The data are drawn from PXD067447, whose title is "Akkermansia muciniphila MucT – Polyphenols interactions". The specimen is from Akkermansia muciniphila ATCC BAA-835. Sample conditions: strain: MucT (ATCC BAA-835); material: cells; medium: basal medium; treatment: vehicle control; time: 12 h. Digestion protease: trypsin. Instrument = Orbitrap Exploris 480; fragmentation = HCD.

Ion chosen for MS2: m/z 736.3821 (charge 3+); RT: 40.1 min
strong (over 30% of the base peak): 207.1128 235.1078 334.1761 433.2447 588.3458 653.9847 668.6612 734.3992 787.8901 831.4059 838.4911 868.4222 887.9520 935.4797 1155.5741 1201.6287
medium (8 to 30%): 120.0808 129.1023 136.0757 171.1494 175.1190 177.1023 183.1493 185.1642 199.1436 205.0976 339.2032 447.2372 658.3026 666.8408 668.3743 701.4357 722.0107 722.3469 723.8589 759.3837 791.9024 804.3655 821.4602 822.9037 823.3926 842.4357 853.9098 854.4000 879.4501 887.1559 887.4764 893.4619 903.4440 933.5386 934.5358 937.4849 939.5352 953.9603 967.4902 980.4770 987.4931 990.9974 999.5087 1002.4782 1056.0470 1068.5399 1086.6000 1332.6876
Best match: SFVVISGANMDFTHLTQIAR
Conf.: near certain, 99%
Modifications: none | Formula: C98H155N27O29S | Calculated mass: 2206.1205 Da | Precursor mass error: +1.8 ppm | Matched intensity: 49% | Backbone bonds with an ion: 15 of 19 | Organism: Akkermansia muciniphila | Stretches of unproven order: S1-F2, T16-A19
Labelled peaks:
175.1190 → y1
588.3458 → y5
701.4357 → y6
838.4911 → y7
939.5352 → y8
1086.6000 → y9
1201.6287 → y10
1332.6876 → y11
666.8408 → y11^2+
723.8589 → y12^2+
759.3837 → y13^2+
787.8901 → y14^2+
831.4059 → y15^2+
887.9520 → y16^2+
937.4849 → y17^2+
235.1078 → b2
334.1761 → b3
433.2447 → b4
821.4602 → y7-NH3
207.1128 → a2
171.1494 → internal VV-CO
199.1436 → internal VV
120.0808 → imm F